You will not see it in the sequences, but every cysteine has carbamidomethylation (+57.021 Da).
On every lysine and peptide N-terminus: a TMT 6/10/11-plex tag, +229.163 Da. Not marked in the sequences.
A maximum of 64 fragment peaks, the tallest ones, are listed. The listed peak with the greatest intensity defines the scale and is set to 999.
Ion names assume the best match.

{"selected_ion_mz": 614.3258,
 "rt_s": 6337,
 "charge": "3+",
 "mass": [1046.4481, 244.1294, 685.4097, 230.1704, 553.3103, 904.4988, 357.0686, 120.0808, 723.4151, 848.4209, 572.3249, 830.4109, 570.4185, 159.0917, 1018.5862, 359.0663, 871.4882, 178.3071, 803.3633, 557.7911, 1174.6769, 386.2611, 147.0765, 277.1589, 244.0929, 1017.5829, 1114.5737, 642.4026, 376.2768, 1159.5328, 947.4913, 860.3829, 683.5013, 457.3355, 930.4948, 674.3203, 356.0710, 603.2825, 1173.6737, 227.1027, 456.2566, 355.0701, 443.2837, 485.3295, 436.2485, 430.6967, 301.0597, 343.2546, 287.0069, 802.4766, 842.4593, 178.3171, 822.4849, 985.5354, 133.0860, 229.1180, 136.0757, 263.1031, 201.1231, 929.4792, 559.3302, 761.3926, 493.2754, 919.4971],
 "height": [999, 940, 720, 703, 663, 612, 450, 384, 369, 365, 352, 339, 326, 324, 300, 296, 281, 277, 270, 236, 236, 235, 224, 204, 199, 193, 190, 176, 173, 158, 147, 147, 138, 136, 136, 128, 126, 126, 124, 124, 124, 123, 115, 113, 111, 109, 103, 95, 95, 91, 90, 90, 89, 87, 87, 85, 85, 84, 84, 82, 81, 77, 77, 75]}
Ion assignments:
  147.0765 y1
  159.0917 imm W
  227.1027 y2-NH3
  230.1704 cleaved tag
  244.1294 y2
  443.2837 b2
  572.3249 b3
  685.4097 b4
  871.4882 b5
  985.5354 b6
  1114.5737 b7
Peptide call: NVELWNEVEAALPQ
Confidence: confident, 99%
Alternative assignments: nothing close
PTMs: only the fixed ones
Elemental formula: C80[13C]4H130N19[15N]O26
Monoisotopic mass: 1839.9570 Da
Mass error: -0.8 ppm
Bonds covered: 8 of 13
Residues whose order the peaks leave open: N1-V2, V8-L12

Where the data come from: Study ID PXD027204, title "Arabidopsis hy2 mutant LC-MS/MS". The specimen is from Arabidopsis thaliana. Recorded for this sample: strain: Col-4; material: seedlings; genotype: wild type; medium: half-strength Murashige and Skoog, 1% sucrose, agar; fraction: 5. enzyme=trypsin. The measurements used Orbitrap Fusion Lumos as the mass spectrometer and HCD for fragmentation.